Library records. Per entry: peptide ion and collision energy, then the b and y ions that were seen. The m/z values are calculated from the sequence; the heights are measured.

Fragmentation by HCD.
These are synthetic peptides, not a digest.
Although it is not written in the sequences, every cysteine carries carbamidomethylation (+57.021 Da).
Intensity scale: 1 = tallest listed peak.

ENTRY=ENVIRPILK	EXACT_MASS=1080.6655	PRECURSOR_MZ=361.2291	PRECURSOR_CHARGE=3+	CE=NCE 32
147.113,1.000 y1
187.144,0.073 y3²⁺
235.670,0.070 y4²⁺
244.093,0.081 b2
260.197,0.563 y2
313.721,0.659 y5²⁺
370.263,0.534 y6²⁺
373.281,0.107 y3
419.797,0.231 y7²⁺
470.334,0.360 y4
626.435,0.132 y5
739.519,0.166 y6

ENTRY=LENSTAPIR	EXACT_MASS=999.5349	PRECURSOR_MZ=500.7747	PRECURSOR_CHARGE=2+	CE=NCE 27
175.119,0.048 y1
228.650,0.002 y4²⁺
243.134,0.613 b2
279.174,0.002 y5²⁺
288.203,0.009 y2
322.690,0.008 y6²⁺
357.177,0.095 b3
379.711,0.035 y7²⁺
385.256,0.271 y3
444.209,0.039 b4
456.293,0.267 y4
545.257,0.011 b5
557.341,0.282 y5
616.294,0.007 b6
644.373,0.266 y6
758.416,1.000 y7
887.458,0.137 y8

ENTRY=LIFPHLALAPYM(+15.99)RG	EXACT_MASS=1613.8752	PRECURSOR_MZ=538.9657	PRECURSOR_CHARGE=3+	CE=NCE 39
227.175,0.639 b2
232.140,0.091 y2
304.681,0.028 b5²⁺
320.150,0.721 y5²⁺
361.223,0.038 b6²⁺
374.244,0.043 b3
379.176,0.156 y3
396.742,0.057 b7²⁺
542.239,0.466 y4
572.800,0.210 y10²⁺
608.355,0.207 b5
621.327,0.104 y11²⁺
639.292,1.000 y5
710.329,0.379 y6
721.440,0.069 b6
792.477,0.318 b7
823.413,0.298 y7
894.450,0.606 y8
905.561,0.064 b8
1007.534,0.337 y9
1144.593,0.099 y10